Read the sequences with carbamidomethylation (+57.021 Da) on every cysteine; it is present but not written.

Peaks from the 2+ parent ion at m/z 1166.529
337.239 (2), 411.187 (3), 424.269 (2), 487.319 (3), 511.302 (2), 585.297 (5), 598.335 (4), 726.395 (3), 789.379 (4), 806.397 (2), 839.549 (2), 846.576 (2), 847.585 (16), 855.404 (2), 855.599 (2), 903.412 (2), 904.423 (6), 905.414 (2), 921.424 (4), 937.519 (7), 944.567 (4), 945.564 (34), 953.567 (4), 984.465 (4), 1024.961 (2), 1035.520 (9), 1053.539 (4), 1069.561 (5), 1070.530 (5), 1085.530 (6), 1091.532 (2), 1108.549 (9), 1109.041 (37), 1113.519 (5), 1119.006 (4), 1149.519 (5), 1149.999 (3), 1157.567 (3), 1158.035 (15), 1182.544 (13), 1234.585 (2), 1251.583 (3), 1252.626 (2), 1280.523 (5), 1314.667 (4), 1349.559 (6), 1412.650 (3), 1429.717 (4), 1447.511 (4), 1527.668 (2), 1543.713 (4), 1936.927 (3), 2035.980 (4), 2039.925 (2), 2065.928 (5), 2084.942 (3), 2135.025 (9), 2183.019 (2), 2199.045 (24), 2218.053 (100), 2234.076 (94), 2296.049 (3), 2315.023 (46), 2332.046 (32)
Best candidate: QAVEMK(+4)NDK(+4)S(ph)EEEQSSSSVK(+4) 0.90
Mods: a SILAC label on K6, a SILAC label on K9, phosphorylation on S10 and a SILAC label on K20 | Formula: C89H139[2H]12N26O42PS | Explained intensity: 11% | Backbone bonds with an ion: 9 of 19 | From protein: Heterogeneous nuclear ribonucleoproteins C1/C2 (HNRNPC, P07910) | Taxon: Homo sapiens | Precursor neutral mass: 2331.043 Da
Peak identities:
337.239,y3+
424.269,y4+
511.302,y5+
598.335,y6+
726.395,y7+
1113.519,y10+
1280.523,y11+
1412.650,y12+
1527.668,y13+
1182.544,y11-H3PO4+
1314.667,y12-H3PO4+
411.187,b4-NH3+
903.412,b8-NH3+
1158.035,precursor-NH3++

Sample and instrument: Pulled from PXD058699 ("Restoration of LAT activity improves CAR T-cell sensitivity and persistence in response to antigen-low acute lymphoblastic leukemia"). The sample comes from Homo sapiens. Digestion protease: trypsin. Measured on Q Exactive HF-X. Multiply charged fragments may be listed at their singly charged m/z, since the data were charge-deconvoluted.